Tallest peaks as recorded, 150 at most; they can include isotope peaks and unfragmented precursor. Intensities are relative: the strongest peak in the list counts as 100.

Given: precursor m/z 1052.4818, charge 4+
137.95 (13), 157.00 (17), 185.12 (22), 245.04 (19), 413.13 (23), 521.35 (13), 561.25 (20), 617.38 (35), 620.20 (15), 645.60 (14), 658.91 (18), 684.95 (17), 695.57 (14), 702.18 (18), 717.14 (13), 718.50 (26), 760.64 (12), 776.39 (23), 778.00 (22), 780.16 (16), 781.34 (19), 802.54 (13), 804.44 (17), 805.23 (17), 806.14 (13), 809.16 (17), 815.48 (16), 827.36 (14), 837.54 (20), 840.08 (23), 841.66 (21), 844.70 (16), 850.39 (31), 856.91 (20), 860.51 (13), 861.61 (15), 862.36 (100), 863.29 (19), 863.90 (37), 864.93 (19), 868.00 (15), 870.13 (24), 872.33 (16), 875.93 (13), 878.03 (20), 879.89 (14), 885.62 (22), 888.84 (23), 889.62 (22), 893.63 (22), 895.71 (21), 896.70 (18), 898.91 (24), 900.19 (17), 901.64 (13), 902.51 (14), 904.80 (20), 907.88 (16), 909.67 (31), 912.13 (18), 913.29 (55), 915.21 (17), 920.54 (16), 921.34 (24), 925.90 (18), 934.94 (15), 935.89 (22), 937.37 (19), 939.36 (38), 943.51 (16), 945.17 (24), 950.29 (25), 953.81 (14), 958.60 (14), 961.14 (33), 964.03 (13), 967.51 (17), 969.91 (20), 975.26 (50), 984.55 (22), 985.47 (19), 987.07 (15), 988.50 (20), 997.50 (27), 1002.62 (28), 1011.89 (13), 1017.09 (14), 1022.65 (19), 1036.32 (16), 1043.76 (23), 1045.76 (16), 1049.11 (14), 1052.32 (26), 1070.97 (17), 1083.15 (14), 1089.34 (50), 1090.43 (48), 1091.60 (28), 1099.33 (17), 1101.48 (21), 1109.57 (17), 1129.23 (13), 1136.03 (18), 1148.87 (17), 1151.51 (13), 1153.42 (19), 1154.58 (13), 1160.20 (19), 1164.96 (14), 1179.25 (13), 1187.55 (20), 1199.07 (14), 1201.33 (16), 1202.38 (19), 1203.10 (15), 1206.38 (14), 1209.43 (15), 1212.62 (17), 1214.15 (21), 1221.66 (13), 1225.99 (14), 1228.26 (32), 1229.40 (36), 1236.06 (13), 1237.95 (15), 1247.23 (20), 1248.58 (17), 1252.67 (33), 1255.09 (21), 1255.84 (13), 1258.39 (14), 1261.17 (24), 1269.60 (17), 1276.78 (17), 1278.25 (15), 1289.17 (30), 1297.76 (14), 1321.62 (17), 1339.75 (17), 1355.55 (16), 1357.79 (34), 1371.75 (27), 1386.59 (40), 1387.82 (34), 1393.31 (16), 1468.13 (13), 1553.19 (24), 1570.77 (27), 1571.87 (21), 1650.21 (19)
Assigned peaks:
| m/z | ion |
|---|---|
| 617.38 | y5 |
| 862.36 | y8 |
| 975.26 | y9 |
| 1089.34 | y10 |
| 1202.38 | y11 |
| 1386.59 | y13 |
| 1570.77 | y15 |
| 1269.60 | y24^2+ |
| 413.13 | b3 |
| 1228.26 | b10 |
| 863.29 | y8 13C |
| 1571.87 | y15 13C |
What it could be:
  FQHPNTDM(ox)LQEKPSS(ph)PSPM(ox)PSSTPSPSLNLGSTEEAIR, unlikely, 30%
  FQHPNT(ph)DM(ox)LQEKPSSPSPM(ox)PSSTPSPSLNLGSTEEAIR, unlikely, 30%
  FQHPNTDM(ox)LQEKPSSPS(ph)PM(ox)PSSTPSPSLNLGSTEEAIR, unlikely, 20%
  FQHPNTDM(ox)LQEKPS(ph)SPSPM(ox)PSSTPSPSLNLGSTEEAIR, unlikely, 10%
Too few site-determining ions to place the modification firmly.

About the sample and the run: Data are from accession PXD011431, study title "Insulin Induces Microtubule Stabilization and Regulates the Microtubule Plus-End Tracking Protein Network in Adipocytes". Species listed for the study: Rattus norvegicus and Mus musculus. MS2 resolution: low (0.5 m/z tolerance).